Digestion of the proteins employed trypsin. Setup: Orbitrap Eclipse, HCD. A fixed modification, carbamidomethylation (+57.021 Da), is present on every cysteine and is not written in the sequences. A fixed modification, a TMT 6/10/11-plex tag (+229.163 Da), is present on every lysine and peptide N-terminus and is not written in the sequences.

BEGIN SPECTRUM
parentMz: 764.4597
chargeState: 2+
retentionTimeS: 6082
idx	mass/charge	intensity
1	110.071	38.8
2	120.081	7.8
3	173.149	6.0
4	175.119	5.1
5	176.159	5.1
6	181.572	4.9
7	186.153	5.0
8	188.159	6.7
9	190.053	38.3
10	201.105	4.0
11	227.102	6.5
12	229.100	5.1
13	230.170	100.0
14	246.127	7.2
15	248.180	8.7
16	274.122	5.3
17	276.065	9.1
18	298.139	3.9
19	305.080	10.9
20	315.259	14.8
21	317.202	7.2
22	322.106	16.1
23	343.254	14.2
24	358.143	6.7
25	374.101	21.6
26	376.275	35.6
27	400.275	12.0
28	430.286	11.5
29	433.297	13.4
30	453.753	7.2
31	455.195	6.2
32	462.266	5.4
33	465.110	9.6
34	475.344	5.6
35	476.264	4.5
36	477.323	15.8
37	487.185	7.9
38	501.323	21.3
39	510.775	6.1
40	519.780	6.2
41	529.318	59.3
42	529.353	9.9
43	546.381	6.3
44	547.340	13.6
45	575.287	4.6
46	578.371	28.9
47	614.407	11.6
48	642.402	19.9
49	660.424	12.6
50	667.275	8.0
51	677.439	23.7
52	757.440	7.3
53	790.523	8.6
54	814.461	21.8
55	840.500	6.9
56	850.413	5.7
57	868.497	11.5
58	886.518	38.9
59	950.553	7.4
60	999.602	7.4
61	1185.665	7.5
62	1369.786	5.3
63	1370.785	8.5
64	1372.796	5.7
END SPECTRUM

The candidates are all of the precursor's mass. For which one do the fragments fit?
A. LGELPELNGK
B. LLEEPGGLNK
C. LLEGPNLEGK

It's A: LGELPELNGK. Ion types: b and y; matched: 12 for A, 5 for B and 6 for C.

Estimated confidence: very high
Assigned peaks:
376.28 → y1
433.30 → y2
547.34 → y3
660.42 → y4
886.52 → y6
999.60 → y7
1185.67 → y9
343.25 → b1
400.28 → b2
529.32 → b3
642.40 → b4
868.50 → b6
315.26 → a1
501.32 → a3
614.41 → a4
840.50 → a6
230.17 → cleaved tag